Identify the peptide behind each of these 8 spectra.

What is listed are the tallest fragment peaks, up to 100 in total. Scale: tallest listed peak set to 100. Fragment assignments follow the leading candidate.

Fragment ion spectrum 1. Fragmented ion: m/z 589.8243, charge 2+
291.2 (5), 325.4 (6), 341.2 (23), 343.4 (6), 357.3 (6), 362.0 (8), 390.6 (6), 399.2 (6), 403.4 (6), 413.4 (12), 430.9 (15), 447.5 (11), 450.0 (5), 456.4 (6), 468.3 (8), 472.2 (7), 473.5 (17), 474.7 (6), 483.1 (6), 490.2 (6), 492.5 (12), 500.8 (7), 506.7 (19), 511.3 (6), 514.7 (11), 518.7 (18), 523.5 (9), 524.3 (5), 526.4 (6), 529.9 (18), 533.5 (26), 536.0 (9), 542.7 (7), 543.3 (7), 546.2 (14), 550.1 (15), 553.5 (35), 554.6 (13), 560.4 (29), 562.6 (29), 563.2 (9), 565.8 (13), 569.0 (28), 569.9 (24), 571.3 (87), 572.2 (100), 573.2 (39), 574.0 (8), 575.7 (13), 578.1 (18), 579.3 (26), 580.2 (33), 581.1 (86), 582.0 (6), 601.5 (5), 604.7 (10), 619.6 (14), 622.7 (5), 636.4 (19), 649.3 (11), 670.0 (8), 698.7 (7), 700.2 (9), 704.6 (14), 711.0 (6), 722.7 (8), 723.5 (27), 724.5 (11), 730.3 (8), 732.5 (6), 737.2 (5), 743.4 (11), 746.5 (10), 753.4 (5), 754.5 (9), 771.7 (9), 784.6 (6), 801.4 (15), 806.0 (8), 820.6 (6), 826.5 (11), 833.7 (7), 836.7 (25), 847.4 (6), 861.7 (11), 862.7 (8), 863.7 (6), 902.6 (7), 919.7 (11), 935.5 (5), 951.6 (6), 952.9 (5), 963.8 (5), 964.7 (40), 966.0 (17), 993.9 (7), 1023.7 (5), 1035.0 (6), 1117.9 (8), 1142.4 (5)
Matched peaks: 447.5 (y(4)) | 560.4 (y(5) +L) | 723.5 (y(6) +Y) | 836.7 (y(7) +L) | 964.7 (y(8) +Q) | 533.5 (y(9)^2 +T) | 343.4 (b(3) +LTQ) | 456.4 (b(4) +L) | 619.6 (b(5) +Y) | 732.5 (b(6) +L) | 861.7 (b(7) +E) | 325.4 (b(3)-H2O) | 601.5 (b(5)-H2O) | 581.1 (p-H2O^2) | 724.5 (y(6) isotope) | 862.7 (b(7) isotope)
Proposed sequence: LTQLYLEGNK, 0.99
Mass error: -0.2 ppm | Share of listed intensity explained: 23% | Bonds covered: 7 of 9 | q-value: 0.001

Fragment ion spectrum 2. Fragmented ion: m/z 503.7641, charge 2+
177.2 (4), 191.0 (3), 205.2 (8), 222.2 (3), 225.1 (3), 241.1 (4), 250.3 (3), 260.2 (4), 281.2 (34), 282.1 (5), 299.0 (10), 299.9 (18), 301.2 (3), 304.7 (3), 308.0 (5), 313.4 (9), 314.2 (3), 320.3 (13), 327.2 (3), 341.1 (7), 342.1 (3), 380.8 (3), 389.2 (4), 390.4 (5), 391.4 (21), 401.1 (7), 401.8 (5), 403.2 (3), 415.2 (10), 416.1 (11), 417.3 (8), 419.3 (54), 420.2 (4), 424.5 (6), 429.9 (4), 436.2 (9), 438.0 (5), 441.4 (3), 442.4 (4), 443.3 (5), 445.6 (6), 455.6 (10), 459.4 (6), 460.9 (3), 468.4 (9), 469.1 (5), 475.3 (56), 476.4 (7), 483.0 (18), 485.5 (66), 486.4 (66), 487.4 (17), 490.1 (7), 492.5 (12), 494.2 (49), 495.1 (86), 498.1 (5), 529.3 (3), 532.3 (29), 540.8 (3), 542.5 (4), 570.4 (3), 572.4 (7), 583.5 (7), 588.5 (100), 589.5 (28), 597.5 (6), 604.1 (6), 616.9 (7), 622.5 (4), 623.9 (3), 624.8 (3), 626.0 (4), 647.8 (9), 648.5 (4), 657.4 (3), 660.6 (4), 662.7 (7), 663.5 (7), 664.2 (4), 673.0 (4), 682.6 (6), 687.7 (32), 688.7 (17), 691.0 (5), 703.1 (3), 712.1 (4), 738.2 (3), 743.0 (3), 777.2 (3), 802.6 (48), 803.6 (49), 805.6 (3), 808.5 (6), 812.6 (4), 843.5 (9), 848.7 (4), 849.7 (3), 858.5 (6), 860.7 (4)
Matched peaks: 475.3 (y(4)) | 588.5 (y(5) +I) | 687.7 (y(6) +V) | 802.6 (y(7) +D) | 205.2 (b(2) +GF) | 320.3 (b(3) +D) | 419.3 (b(4) +V) | 532.3 (b(5) +I) | 843.5 (b(8)-NH3) | 177.2 (a(2)) | 495.1 (p-H2O^2) | 420.2 (b(4) isotope) | 476.4 (y(4) isotope) | 589.5 (y(5) isotope) | 688.7 (y(6) isotope)
Proposed sequence: GFDVIDNVK, 0.95
Mass error: +0.5 ppm | Share of listed intensity explained: 41% | Bonds covered: 4 of 8 | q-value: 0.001

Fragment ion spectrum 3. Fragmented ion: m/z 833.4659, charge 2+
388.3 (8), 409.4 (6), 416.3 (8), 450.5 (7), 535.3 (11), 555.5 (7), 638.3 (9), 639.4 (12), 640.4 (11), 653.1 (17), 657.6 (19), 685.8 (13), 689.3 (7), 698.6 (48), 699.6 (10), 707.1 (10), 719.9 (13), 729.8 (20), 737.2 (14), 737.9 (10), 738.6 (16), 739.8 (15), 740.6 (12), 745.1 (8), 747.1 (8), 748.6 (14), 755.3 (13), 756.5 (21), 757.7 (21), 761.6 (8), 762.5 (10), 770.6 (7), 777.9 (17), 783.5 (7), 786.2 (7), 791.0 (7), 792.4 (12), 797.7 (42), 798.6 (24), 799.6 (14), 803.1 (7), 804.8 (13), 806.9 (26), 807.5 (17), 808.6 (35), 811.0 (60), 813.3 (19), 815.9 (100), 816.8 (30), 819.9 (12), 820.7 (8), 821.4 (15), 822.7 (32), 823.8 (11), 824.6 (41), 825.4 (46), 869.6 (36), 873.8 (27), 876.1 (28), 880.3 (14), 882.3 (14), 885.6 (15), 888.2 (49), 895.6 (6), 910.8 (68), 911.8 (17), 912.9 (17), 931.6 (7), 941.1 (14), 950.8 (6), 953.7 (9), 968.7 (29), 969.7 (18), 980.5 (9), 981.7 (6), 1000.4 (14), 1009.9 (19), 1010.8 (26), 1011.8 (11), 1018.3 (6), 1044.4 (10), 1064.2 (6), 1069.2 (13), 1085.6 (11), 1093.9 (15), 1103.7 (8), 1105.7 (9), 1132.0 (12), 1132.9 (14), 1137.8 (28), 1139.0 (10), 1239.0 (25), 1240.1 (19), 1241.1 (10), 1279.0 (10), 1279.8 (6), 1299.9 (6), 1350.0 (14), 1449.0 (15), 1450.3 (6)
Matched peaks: 698.6 (y(6)) | 797.7 (y(7) +V) | 910.8 (y(8) +L) | 1009.9 (y(9) +V) | 1137.8 (y(10) +Q) | 1239.0 (y(11) +T) | 748.6 (y(14)^2 +ADA) | 657.6 (b(7)) | 756.5 (b(8) +V) | 869.6 (b(9) +L) | 968.7 (b(10) +V) | 1279.0 (b(12) +YF) | 1350.0 (b(13) +A) | 1449.0 (b(14) +V) | 639.4 (b(7)-H2O) | 738.6 (b(8)-H2O) | 950.8 (b(10)-H2O) | 824.6 (p-H2O^2) | 699.6 (y(6) isotope) | 798.6 (y(7) isotope) | 911.8 (y(8) isotope) | 969.7 (b(10) isotope) | 1139.0 (y(10) isotope) | 1240.1 (y(11) isotope) | 1279.8 (b(12) isotope)
Proposed sequence: GLADATQVLVYFAVAK, 0.99
Mass error: +2.1 ppm | Share of listed intensity explained: 33% | Bonds covered: 10 of 15 | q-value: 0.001

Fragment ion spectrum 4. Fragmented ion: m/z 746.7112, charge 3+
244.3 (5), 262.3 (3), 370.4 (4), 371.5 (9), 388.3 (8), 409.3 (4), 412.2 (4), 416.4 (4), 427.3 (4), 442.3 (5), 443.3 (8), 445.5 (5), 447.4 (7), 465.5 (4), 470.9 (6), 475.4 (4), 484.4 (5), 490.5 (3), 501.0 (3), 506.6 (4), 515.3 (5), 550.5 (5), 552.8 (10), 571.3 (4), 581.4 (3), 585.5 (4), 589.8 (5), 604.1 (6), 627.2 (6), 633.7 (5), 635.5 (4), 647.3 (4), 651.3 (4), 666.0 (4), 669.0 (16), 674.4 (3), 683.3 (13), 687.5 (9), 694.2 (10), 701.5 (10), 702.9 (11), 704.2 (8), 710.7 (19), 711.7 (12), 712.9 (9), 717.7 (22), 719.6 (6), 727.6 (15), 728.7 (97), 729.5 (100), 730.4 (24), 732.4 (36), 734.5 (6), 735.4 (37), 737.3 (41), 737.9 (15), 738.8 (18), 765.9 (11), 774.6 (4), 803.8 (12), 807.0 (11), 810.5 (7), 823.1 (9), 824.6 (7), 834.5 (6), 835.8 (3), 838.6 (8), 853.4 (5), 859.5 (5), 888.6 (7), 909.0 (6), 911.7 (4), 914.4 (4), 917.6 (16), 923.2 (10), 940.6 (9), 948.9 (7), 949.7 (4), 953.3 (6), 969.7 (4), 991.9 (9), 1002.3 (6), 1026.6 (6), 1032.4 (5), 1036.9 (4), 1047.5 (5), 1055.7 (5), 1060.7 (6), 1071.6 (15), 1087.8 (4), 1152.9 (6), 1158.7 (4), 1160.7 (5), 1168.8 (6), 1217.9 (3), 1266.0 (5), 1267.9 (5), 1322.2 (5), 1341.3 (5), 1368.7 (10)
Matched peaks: 388.3 (y(3) +QIK) | 810.5 (y(16)^2) | 853.4 (b(8)) | 669.0 (b(13)^2) | 729.5 (y(7)-NH3) | 1368.7 (y(14)-NH3) | 737.9 (b(15)-H2O^2) | 730.4 (y(7)-NH3 isotope)
Proposed sequence: SGETEDSFIADLAVGLSTGQIK, 0.85
Mass error: +2.4 ppm | Share of listed intensity explained: 19% | Bonds covered: 4 of 21 | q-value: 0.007

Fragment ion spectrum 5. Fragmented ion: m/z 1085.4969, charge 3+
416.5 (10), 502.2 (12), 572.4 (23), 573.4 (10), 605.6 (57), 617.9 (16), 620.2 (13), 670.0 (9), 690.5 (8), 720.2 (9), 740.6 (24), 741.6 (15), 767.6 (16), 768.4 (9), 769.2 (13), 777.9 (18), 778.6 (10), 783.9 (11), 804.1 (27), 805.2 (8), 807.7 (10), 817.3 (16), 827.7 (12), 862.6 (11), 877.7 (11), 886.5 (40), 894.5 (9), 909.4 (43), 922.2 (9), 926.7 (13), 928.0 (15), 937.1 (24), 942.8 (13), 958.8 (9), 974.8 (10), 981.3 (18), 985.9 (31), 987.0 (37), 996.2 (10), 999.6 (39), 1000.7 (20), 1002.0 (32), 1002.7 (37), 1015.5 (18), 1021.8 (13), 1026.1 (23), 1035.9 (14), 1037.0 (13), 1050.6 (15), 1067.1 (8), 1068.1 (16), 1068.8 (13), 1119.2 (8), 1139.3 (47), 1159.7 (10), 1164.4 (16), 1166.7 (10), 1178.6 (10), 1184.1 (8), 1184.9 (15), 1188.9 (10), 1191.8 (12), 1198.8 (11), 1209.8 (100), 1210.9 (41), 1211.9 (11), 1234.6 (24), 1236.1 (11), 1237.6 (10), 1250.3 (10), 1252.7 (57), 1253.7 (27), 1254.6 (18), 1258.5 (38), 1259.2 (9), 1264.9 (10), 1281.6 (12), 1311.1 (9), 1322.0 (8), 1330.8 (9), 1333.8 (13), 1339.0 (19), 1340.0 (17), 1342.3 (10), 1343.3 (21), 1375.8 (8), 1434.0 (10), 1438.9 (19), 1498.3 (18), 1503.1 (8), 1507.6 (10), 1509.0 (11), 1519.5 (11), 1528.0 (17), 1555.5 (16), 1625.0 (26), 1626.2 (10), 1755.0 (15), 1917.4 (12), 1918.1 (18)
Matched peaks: 572.4 (y(5)) | 740.6 (y(7) +PA) | 827.7 (y(8) +S) | 942.8 (y(9) +D) | 999.6 (y(10) +G) | 1209.8 (y(12) +PI) | 605.6 (y(12)^2) | 1339.0 (y(13) +E) | 670.0 (y(13)^2) | 909.4 (y(17)^2) | 1002.0 (y(18)^2 +W) | 1252.7 (b(13)) | 1438.9 (b(14) +W) | 1625.0 (b(16) +SV) | 877.7 (b(17)^2 +E) | 1258.5 (b(24)^2) | 1342.3 (b(26)^2 +PA) | 1519.5 (b(29)^2 +PEQ) | 1191.8 (y(12)-H2O) | 1322.0 (y(13)-NH3) | 1050.6 (b(11)-H2O) | 573.4 (y(5) isotope) | 1000.7 (y(10) isotope) | 1210.9 (y(12) isotope) | 1253.7 (b(13) isotope) | 1340.0 (y(13) isotope) | 1626.2 (b(16) isotope)
Proposed sequence: YVDGADDGSSTAIWSVEYEPIGDSPAPEQAK, 0.90
Mass error: +3.5 ppm | Share of listed intensity explained: 40% | Bonds covered: 12 of 30 | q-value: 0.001

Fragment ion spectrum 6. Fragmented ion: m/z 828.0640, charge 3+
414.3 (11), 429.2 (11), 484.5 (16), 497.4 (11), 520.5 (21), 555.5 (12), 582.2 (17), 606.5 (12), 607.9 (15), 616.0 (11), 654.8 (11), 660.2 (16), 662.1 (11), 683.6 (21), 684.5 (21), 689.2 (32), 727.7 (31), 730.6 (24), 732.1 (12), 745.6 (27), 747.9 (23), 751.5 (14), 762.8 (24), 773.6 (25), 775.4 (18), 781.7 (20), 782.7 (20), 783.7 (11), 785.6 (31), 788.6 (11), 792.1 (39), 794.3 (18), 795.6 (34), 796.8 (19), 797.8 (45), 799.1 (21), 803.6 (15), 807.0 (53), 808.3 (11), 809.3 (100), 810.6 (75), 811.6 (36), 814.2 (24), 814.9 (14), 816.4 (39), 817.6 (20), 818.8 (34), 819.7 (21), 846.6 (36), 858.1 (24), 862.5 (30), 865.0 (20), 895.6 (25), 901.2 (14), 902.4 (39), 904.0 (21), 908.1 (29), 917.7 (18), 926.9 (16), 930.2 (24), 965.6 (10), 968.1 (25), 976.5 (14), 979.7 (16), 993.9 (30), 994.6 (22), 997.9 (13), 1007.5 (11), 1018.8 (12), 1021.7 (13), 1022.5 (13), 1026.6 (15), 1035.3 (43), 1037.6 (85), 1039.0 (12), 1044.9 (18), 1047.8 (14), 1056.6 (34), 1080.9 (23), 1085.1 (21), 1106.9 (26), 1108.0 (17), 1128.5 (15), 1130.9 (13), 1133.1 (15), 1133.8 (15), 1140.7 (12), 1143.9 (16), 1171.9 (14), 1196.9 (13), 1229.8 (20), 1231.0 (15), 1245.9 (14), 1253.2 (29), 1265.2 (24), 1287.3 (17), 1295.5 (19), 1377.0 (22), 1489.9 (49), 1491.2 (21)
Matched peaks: 520.5 (y(5)) | 683.6 (y(6) +Y) | 846.6 (y(7) +Y) | 1106.9 (y(9) +IF) | 1229.8 (b(12)) | 689.2 (b(13)^2 +F) | 1489.9 (b(14) +I) | 745.6 (b(14)^2) | 818.8 (b(15)^2 +F) | 1133.1 (b(20)^2) | 795.6 (b(8)-H2O) | 1108.0 (y(9) isotope) | 1231.0 (b(12) isotope)
Proposed sequence: TGQQPSITDDSVFIFYYSQSAK, 0.90
Mass error: +0.1 ppm | Share of listed intensity explained: 15% | Bonds covered: 7 of 21 | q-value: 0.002

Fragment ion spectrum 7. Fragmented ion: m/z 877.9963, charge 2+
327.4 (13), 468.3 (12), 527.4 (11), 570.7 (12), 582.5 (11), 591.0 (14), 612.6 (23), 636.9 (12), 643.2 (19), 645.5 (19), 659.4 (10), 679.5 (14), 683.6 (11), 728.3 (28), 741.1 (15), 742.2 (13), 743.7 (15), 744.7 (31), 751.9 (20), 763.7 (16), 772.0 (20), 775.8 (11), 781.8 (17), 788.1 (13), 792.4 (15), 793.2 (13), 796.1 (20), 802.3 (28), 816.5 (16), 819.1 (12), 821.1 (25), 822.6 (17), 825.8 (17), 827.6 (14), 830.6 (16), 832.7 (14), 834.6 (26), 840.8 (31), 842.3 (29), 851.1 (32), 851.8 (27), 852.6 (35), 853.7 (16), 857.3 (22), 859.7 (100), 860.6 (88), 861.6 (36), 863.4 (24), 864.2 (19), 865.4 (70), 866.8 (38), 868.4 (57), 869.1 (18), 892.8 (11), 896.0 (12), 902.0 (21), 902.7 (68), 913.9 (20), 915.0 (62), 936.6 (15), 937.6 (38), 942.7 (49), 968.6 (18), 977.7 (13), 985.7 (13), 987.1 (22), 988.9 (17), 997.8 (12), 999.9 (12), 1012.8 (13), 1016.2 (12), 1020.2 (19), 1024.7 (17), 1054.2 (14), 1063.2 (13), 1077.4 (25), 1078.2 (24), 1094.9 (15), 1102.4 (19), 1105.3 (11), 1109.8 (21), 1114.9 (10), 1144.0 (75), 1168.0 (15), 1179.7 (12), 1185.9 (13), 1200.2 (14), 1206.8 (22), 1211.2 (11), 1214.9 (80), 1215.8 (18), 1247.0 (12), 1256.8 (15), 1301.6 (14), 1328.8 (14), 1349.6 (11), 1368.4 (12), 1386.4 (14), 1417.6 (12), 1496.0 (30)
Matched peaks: 683.6 (y(5)) | 1144.0 (y(9)) | 1214.9 (y(10) +A) | 327.4 (b(3) +IVN) | 612.6 (b(6) +TLA) | 1185.9 (b(11)) | 1496.0 (b(13) +FY) | 869.1 (p-H2O^2) | 1215.8 (y(10) isotope)
Proposed sequence: IVNTLAFQNAIFYLK, 0.95
Mass error: +0.8 ppm | Share of listed intensity explained: 12% | Bonds covered: 6 of 14 | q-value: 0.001

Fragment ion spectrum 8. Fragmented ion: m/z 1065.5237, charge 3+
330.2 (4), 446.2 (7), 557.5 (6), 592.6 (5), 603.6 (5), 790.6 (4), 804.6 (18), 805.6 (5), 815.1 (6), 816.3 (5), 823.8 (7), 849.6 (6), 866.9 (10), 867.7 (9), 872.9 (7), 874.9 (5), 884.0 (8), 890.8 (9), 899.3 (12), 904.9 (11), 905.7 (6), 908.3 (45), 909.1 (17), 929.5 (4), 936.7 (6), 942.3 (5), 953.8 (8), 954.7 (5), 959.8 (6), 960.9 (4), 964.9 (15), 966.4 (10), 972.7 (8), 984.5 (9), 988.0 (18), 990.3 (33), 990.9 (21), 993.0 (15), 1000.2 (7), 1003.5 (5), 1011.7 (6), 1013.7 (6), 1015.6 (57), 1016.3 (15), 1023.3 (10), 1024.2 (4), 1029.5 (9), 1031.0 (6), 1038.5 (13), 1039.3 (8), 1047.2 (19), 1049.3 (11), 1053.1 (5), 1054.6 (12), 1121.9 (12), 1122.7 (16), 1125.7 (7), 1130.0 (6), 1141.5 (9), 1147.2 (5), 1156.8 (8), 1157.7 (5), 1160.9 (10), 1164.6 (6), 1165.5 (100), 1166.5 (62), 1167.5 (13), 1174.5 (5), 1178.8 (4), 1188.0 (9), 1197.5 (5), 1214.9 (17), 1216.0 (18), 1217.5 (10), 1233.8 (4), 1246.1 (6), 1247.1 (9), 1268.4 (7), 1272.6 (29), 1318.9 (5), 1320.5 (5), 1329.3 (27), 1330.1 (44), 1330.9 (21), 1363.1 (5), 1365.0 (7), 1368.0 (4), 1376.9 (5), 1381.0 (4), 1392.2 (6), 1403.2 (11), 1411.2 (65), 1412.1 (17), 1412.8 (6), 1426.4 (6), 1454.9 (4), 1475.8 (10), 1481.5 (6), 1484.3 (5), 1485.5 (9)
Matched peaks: 1233.8 (y(11)) | 815.1 (y(15)^2) | 908.3 (y(16)^2 +W) | 964.9 (y(17)^2 +I) | 1121.9 (y(20)^2 +NVT) | 1165.5 (y(21)^2 +S) | 1214.9 (y(22)^2 +V) | 1329.3 (y(24)^2 +DN) | 1411.2 (y(25)^2 +Y) | 1484.3 (y(26)^2 +F) | 990.3 (y(26)^3) | 972.7 (b(18)-H2O^2)
Proposed sequence: AGVFYDNVSNVTIWGNHSTTQVPDFLNAK, 0.99
Mass error: +0.7 ppm | Share of listed intensity explained: 27% | Bonds covered: 10 of 28 | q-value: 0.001

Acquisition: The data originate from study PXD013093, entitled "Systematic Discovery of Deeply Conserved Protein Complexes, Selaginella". Origin (species): Selaginella moellendorffii. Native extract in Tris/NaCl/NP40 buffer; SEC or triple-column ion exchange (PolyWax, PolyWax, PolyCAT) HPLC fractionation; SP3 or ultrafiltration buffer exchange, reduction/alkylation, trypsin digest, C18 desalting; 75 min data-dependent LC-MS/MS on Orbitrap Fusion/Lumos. The digest was prepared with trypsin. MS/MS acquired on Orbitrap Fusion Lumos. Fragment tolerance: 0.5 m/z.